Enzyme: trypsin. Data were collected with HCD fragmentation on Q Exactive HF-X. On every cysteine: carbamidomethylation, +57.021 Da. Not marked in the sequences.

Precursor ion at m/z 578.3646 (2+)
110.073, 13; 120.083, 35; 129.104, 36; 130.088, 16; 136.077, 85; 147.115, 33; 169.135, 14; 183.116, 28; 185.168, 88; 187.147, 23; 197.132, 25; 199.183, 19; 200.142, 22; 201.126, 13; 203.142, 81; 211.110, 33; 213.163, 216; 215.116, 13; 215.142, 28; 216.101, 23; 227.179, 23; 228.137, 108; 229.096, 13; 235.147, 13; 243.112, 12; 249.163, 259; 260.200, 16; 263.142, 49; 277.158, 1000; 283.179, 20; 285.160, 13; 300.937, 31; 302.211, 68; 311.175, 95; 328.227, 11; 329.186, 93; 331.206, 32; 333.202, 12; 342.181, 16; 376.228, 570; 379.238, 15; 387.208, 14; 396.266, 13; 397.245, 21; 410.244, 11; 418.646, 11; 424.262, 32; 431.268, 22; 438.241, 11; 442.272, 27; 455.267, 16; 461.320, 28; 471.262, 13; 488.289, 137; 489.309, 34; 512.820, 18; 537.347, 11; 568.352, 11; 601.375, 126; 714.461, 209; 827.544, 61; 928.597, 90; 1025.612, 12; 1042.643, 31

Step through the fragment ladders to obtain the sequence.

A precursor at m/z 578.3646 with charge 2+ means a neutral mass of 1154.715 Da.

Series: y; read from: C-terminus; start: water plus a proton (19.018):
y1 147.115: +128.097 = K
y2 260.200: +113.085 = L/I
y4 431.268: +171.068 = perhaps G + N (order unknown)
y5 488.289: +57.021 = G
y6 601.375: +113.086 = L/I
y7 714.461: +113.086 = L/I
y8 827.544: +113.083 = L/I
y9 928.597: +101.053 = T
y10 1042.643: +114.046 = N
Final y -> MH+: 113.08 = L/I

b ladder as read from the N-terminus, with a proton (1.007) as the base:
b2 228.137: +227.130 = perhaps A + R, or L/I + N, or Q + V (order unknown)
b3 329.186: +101.049 = T
b4 442.272: +113.086 = L/I

These steps get as far as LNTLLLG[171.068 Da]LK, leaving the gaps open. L is written for L/I.

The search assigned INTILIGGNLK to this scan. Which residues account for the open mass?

171.068: GN, 171.064 by calculation
Calculated mass 1154.702 Da; observed 1154.715 Da.

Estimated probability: 0.99
Peak identities:
129.104,y1-H2O
130.088,y1-NH3
147.115,y1
200.142,a2
211.110,b2-NH3
228.137,b2
229.096,int. GGN
260.200,y2
285.160,int. GNL
311.175,b3-H2O
328.227,int. TIL
329.186,b3
342.181,int. IGGN
424.262,b4-H2O
431.268,y4
442.272,b4
471.262,y5-NH3
488.289,y5
512.820,y10-H2O(2+)
537.347,b5-H2O
601.375,y6
714.461,y7
827.544,y8
928.597,y9
1025.612,y10-NH3
1042.643,y10